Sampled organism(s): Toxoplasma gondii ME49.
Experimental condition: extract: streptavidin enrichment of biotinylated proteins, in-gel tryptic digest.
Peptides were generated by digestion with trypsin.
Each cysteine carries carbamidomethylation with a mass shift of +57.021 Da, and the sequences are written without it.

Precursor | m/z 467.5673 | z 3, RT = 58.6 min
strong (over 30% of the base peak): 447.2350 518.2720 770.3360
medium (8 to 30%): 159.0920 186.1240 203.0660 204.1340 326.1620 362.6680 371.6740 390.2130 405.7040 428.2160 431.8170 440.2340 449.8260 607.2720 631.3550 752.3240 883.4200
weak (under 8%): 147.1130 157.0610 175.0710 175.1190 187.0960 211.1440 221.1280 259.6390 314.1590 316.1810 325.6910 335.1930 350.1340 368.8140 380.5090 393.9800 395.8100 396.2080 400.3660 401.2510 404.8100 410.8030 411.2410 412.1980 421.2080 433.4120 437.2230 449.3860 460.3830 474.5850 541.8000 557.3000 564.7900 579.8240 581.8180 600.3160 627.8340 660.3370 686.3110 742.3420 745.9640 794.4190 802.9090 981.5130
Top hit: N[Deamidated]SFKEYLAGWGK
Est. probability: 0.98
Other possibilities: nothing close
Mods: deamidation on N1; Molecular formula: C66H93N15O19; Calculated mass: 1399.6772 Da; Bond coverage: 9 of 11; Order not fixed by the main ion series: N1-S2, K4-E5
Interpreted peaks: y5 at 518.27 | b6 at 770.34 | y4 at 447.24 | y6 at 631.36 | y2 at 204.13 | b5 at 607.27 | y3 at 390.21 | b7 at 883.42 | y2-H2O at 186.12 | imm. W at 159.09 | b2 at 203.07 | b6-H2O at 752.32 | a2 at 175.07 | y6²⁺ at 316.18 | y5²⁺ at 259.64 | b3 at 350.13 | y3-NH3²⁺ at 187.10 | y7 at 794.42 | a6 at 742.34 | int KEY at 421.21 | y1 at 147.11